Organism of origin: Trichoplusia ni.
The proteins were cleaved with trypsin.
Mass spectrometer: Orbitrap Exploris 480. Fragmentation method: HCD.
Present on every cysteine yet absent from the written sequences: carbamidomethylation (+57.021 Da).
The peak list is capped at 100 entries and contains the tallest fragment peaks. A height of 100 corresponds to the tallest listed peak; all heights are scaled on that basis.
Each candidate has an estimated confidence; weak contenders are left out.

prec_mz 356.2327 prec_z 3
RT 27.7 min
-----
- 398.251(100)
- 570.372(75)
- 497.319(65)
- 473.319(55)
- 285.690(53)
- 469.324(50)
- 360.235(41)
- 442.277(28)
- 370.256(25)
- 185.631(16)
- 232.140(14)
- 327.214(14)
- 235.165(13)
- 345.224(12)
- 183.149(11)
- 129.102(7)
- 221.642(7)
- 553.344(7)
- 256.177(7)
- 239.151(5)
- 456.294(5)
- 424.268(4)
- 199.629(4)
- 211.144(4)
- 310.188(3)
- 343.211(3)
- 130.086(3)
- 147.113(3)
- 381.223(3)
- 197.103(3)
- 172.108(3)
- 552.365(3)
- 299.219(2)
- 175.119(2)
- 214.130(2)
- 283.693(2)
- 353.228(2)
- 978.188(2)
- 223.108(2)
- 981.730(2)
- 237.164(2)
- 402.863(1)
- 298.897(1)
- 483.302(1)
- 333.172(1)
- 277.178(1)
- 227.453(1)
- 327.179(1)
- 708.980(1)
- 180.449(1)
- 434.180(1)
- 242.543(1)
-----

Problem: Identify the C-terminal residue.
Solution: The residue is lysine (K).

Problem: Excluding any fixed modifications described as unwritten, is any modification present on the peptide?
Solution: Negative.

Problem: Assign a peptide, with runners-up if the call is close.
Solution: VRAAVPLGRK
Chance of being right: 99%

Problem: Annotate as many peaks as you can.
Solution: [(398.251, "b4"), (570.372, "y5"), (497.319, "b5"), (473.319, "y4"), (285.690, "y5++"), (469.324, "a5"), (360.235, "y3"), (370.256, "a4"), (327.214, "b3"), (345.224, "b7-H2O++"), (183.149, "internal PL-CO"), (129.102, "y1-H2O"), (553.344, "y5-NH3"), (256.177, "b2"), (239.151, "b2-NH3"), (456.294, "y4-NH3"), (424.268, "internal PLGR"), (199.629, "b4++"), (211.144, "internal PL"), (310.188, "b3-NH3"), (343.211, "y3-NH3"), (130.086, "y1-NH3"), (147.113, "y1"), (381.223, "b4-NH3"), (172.108, "y3-NH3++"), (299.219, "a3"), (214.130, "internal GR"), (237.164, "y4++"), (277.178, "y5-NH3++")]

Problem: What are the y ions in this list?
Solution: y1, y3, y4 and y5.